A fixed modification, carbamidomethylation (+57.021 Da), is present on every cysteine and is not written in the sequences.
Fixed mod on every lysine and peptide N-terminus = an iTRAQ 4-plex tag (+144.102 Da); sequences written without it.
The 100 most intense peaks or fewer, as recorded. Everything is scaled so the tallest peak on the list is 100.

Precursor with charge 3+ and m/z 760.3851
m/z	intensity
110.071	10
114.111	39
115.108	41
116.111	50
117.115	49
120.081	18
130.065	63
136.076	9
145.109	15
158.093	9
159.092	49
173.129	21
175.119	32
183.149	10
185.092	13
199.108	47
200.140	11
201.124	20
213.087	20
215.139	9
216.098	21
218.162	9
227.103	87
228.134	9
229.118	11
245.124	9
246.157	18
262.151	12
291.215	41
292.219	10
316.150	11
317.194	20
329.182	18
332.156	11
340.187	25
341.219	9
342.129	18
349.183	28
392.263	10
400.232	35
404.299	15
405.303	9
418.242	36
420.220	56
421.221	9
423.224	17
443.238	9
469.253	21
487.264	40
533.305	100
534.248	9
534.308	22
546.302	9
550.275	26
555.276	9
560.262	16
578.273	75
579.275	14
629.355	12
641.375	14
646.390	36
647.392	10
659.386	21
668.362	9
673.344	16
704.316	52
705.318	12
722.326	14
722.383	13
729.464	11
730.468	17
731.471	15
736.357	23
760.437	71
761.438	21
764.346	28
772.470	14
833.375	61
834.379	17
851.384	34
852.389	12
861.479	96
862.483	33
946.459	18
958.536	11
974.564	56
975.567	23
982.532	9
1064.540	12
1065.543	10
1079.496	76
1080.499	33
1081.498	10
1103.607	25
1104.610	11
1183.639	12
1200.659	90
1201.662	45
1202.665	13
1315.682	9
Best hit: TATCWSLDPELTNILASSR
Assignment confidence: 0.99
Modifications: only the fixed ones
Chemical formula: C95[13C]3H159N26[15N]O33S
Precursor mass error: -2.2 ppm
Bond coverage: 17 of 18
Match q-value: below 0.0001
Order taken from the database: T12-N13
Peak labels:
114.11	reporter ion
115.11	reporter ion
116.11	reporter ion
117.12	reporter ion
145.11	cleaved tag
158.09	y1-NH3
159.09	Imm-W
173.13	int(SL-CO)
175.12	y1
185.09	int(DP-CO)
199.11	int(PE-CO)
200.14	int(NI-CO)
201.12	int(SL)
213.09	int(DP)
215.14	int(LT)
216.10	int(TN)
218.16	a1
227.10	int(PE)
228.13	int(NI)
229.12	int(LD)
245.12	y2-NH3
246.16	b1
262.15	y2
316.15	int(SLD)
317.19	b2
329.18	int(LTN)
332.16	y3-NH3
340.19	int(PEL)
341.22	int(NIL)
342.13	int(DPE)
349.18	y3
400.23	b3-H2O
418.24	b3
420.22	y4
421.22	y4 13C
533.31	y5
534.31	y5 13C
550.28	a4
555.28	int(PELTN)
560.26	b4-H2O
578.27	b4
579.28	b4 13C
646.39	y6
647.39	y6 13C
668.36	int(PELTNI)
736.36	a5
764.35	b5
833.38	b6-H2O
834.38	b6-H2O 13C
851.38	b6
852.39	b6 13C
861.48	y8
862.48	y8 13C
946.46	b7-H2O
974.56	y9
975.57	y9 13C
1079.50	b8
1080.50	b8 13C
1081.50	b8 13C2
1103.61	y10
1104.61	y10 13C
1183.64	y11-NH3
1200.66	y11
1201.66	y11 13C
1202.67	y11 13C2
1315.68	y12

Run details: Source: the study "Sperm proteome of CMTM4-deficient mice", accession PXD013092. This sample is of Mus musculus origin. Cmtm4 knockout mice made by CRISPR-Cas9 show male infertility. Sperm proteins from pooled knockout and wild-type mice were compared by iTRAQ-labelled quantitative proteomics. Sample details: material: sperm; itraq mix: Cmtm4 knockout and wild type. The protein sample was treated with trypsin for digestion. Recorded on Q Exactive.